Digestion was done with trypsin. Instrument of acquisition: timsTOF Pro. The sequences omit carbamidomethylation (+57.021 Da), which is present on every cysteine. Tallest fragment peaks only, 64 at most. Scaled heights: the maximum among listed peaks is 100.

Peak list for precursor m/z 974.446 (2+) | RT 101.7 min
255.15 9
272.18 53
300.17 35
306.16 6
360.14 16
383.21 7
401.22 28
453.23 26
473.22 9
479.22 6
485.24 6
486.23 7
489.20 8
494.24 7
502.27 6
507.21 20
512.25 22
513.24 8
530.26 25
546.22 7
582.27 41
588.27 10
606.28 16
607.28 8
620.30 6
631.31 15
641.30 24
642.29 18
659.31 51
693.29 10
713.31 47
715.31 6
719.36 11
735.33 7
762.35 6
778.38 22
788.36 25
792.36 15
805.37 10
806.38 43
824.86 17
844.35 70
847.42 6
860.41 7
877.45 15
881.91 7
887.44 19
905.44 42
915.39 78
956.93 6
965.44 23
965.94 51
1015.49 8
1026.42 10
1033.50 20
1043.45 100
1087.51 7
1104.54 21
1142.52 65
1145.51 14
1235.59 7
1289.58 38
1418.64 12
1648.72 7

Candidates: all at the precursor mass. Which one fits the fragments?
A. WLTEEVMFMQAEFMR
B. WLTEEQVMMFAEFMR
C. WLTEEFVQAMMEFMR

Option C.

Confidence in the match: 95%
Matched peaks:
mz,ion
306.16,y2
453.23,y3
582.27,y4
713.31,y5
844.35,y6
915.39,y7
1043.45,y8
1142.52,y9
1289.58,y10
1418.64,y11
1648.72,y13
824.86,y13^2
300.17,b2
401.22,b3
530.26,b4
659.31,b5
806.38,b6
905.44,b7
1033.50,b8
1104.54,b9
1235.59,b10
1026.42,y8-17
383.21,b3-18
512.25,b4-18
641.30,b5-18
788.36,b6-18
887.44,b7-18
1015.49,b8-18
1087.51,b9-17
272.18,a2
502.27,a4
631.31,a5
778.38,a6
877.45,a7
965.44,p-18^2
965.94,p-17^2
360.14,TEE internal
473.22,LTEE internal
507.21,TEEF internal